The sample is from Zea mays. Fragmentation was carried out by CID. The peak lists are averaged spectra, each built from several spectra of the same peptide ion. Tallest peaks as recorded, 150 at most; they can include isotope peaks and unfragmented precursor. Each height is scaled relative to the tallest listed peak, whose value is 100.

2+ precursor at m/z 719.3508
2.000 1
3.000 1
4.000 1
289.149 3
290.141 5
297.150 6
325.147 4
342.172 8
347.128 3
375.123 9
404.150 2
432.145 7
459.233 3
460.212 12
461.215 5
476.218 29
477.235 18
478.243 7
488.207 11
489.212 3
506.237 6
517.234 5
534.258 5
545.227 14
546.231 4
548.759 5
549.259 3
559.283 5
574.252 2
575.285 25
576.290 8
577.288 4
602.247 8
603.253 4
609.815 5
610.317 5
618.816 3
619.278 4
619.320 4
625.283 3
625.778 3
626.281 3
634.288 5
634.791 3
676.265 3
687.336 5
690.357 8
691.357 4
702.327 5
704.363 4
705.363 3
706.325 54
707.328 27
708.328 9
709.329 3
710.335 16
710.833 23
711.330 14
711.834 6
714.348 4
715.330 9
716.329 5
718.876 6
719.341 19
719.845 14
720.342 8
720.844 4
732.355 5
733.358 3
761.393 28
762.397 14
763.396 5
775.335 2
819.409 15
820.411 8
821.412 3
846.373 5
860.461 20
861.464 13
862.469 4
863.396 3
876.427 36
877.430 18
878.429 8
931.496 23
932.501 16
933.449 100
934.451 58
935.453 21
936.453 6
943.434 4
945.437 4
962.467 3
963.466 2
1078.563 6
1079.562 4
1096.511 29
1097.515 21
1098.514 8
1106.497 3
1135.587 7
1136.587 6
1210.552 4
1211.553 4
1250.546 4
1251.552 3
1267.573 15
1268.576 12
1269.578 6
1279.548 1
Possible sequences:
1. GIGNYGGIMVWDR (very high)
Modified residues: none
Formula: C64H96N18O18S
Share of listed intensity explained: 72%
Bond coverage: 10 of 12
Peaks accounted for: y2 at 290.14, b4-NH3 at 325.15, b4 at 342.17, y3 at 476.22, b5-NH3 at 488.21, b5-NH3 M+1 at 489.21, b6-NH3 at 545.23, b6-NH3 M+1 at 546.23, y9 2+ at 548.76, y9 2+ M+1 at 549.26, y4 at 575.29, y4 M+1 at 576.29, y4 M+2 at 577.29, b7-NH3 at 602.25, b7-NH3 M+1 at 603.25, b7 at 619.28, y11-H2O 2+ at 625.28, y11-NH3 2+ at 625.78, y11-NH3 2+ M+1 at 626.28, y11 2+ at 634.29, y11 2+ M+1 at 634.79, a8 at 704.36, a8 M+1 at 705.36, y5 at 706.33, y5 M+1 at 707.33, y5 M+2 at 708.33, y5 M+3 at 709.33, precursor-H2O 2+ at 710.34, precursor-NH3 2+ at 710.83, precursor-NH3 2+ M+1 at 711.33, precursor-NH3 2+ M+2 at 711.83, b8-H2O at 714.35, b8-NH3 at 715.33, b8-NH3 M+1 at 716.33, precursor 2+ at 719.34, precursor 2+ M+1 at 719.85, precursor 2+ M+2 at 720.34, precursor 2+ M+3 at 720.84, b8 at 732.36, b8 M+1 at 733.36, y6 at 819.41, y6 M+1 at 820.41, y6 M+2 at 821.41, b9-NH3 at 846.37, b9 at 863.40, y7 at 876.43, y7 M+1 at 877.43, y7 M+2 at 878.43, y8 at 933.45, y8 M+1 at 934.45, y8 M+2 at 935.45, y8 M+3 at 936.45, b10-NH3 at 945.44, b10 at 962.47, b10 M+1 at 963.47, y9 at 1096.51, y9 M+1 at 1097.52, y9 M+2 at 1098.51, y10 at 1210.55, y10 M+1 at 1211.55, y11-NH3 at 1250.55, y11-NH3 M+1 at 1251.55, y11 at 1267.57, y11 M+1 at 1268.58, y11 M+2 at 1269.58